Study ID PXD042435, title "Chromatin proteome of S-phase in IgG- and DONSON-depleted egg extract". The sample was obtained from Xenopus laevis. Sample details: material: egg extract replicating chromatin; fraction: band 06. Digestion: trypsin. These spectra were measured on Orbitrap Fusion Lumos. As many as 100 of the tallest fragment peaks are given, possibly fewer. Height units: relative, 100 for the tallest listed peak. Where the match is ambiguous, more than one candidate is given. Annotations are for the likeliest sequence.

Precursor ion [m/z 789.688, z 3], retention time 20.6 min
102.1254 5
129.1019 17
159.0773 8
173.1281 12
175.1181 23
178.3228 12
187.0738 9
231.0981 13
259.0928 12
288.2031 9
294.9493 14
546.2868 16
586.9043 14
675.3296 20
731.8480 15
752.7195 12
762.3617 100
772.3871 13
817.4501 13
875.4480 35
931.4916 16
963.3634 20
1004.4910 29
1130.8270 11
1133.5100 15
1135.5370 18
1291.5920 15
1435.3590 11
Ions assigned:
y1 +R	175.12
y2 +L	288.20
y4 +EE	546.29
y5 +E	675.33
y6 +S	762.36
y7 +L	875.45
y8 +E	1004.49
y9 +E	1133.51
y11 +GT	1291.59
b8	963.36
GT internal	159.08
TE internal	231.10
EE internal	259.09
Putative peptide: MNKTEDDELGTEELSEEELR, probability 99%
Modified residues: none
Formula: C95H155N25O43S
Calculated monoisotopic mass: 2366.0431 Da
Explained intensity: 62%
Cleavages seen: 10 of 19
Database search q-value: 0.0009
From protein: DNA replication licensing factor mcm7-B (mcm7-b, Q7ZXB1)
Position in protein: 305-324
Species: Xenopus laevis
Measured neutral mass: 2366.042 Da
Order not shown by the fragments: M1-E8, G10-T11